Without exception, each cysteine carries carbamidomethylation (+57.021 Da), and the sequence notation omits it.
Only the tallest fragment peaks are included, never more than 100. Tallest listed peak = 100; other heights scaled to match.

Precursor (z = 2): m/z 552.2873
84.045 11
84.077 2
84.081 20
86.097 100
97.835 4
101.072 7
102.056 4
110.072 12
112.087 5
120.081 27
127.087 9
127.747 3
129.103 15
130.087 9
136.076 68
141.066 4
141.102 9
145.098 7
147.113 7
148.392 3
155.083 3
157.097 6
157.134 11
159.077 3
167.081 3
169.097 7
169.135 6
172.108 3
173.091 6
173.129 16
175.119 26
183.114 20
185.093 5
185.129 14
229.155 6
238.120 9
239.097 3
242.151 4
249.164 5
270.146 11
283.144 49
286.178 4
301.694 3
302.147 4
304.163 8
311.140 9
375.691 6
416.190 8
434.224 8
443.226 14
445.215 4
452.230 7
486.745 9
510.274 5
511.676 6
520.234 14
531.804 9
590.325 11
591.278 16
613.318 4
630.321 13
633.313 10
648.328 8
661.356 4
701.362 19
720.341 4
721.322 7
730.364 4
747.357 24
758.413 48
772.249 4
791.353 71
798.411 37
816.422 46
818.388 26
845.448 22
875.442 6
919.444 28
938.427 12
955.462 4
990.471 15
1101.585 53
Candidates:
* IATANLNACR (confident)
Monoisotopic mass: 1102.5553 Da
Explained intensity: 25%
Backbone bonds with an ion: 7 of 9
Precursor neutral mass: 1102.560 Da
Order not shown by the fragments: N7-C9
Annotated peaks: 86.097 = immonium L/I | 112.087 = immonium R-17 | 157.134 = a2 | 175.119 = y1 | 185.129 = b2 | 286.178 = b3 | 486.745 = y9-18^2+ | 520.234 = y4 | 633.313 = y5 | 747.357 = y6 | 818.388 = y7 | 919.444 = y8 | 990.471 = y9

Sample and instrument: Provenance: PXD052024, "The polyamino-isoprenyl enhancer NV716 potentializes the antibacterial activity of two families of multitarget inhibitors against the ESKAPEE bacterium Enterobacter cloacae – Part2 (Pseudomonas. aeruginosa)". The sample is from Pseudomonas aeruginosa BWHPSA046. Conditions of this sample: strain: PAO1; material: total cell lysate; extract: streptavidin enrichment of desthiobiotin-clicked proteins. Digest: trypsin. These spectra were measured on Q Exactive Plus. Fragments with a clear isotope pattern were recalculated as singly charged ions.